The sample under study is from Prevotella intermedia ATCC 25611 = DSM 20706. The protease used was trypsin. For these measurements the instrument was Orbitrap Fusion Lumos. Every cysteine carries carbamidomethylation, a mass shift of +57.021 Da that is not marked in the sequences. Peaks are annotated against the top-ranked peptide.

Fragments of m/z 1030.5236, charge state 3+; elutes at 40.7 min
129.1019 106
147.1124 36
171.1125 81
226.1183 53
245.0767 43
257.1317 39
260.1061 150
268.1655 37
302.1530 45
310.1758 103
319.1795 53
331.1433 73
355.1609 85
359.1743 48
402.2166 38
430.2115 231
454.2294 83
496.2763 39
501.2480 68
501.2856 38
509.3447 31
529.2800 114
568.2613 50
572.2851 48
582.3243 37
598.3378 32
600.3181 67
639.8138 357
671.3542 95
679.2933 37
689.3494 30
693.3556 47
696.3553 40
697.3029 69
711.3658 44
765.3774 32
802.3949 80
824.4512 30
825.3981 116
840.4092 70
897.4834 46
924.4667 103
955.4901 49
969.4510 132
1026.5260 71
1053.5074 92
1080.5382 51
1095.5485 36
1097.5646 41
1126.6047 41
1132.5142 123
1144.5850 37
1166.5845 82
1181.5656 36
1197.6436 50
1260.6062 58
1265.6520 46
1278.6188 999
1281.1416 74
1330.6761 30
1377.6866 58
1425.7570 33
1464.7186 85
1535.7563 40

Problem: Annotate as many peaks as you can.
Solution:
m/z 147.1124: y1 +K
m/z 310.1758: y2 +Y
m/z 568.2613: y4 +EE
m/z 697.3029: y5 +E
m/z 825.3981: y6 +K
m/z 924.4667: y7 +V
m/z 1053.5074: y8 +E
m/z 1181.5656: y9 +Q
m/z 1278.6188: y10 +P
m/z 639.8138: y10++
m/z 1377.6866: y11 +V
m/z 689.3494: y11++
m/z 1464.7186: y12 +S
m/z 1535.7563: y13 +A
m/z 1080.5382: y19++
m/z 1144.5850: y20++ +K
m/z 1281.1416: y23++ +AAM
m/z 1330.6761: y24++ +V
m/z 171.1125: b2 +VA
m/z 302.1530: b3 +M
m/z 430.2115: b4 +Q
m/z 529.2800: b5 +V
m/z 600.3181: b6 +A
m/z 671.3542: b7 +A
m/z 802.3949: b8 +M
m/z 1126.6047: b11 +KPV
m/z 1197.6436: b12 +A
m/z 1425.7570: b14 +LD
m/z 129.1019: y1-H2O
m/z 679.2933: y5-H2O
m/z 1260.6062: y10-H2O
m/z 402.2166: a4
m/z 501.2856: a5
m/z 226.1183: int(PQ)
m/z 245.0767: int(DE)
m/z 260.1061: int(MQ)
m/z 268.1655: int(PVA)
m/z 331.1433: int(AMQ)
m/z 355.1609: int(PQE)
m/z 359.1743: int(MQV)
m/z 454.2294: int(VPQE)
m/z 496.2763: int(PVALD)
m/z 582.3243: int(PQEVK)
m/z 711.3658: int(PQEVKE)

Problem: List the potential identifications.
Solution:
- VAMQVAAMKPVALDEASVPQEVKEEEYK - 99%

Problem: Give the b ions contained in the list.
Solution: b2, b3, b4, b5, b6, b7, b8, b11, b12 and b14.

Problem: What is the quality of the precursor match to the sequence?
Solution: From the calculated m/z, 1030.5226, an error of +0.9 ppm follows.

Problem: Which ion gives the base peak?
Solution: m/z 1278.6188 is assigned as y10, that is, the last 10 residues (PQEVKEEEYK), charge 1+.

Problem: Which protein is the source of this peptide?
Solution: Elongation factor Ts (tsf, A0AAD1BI84), residues 183 to 210.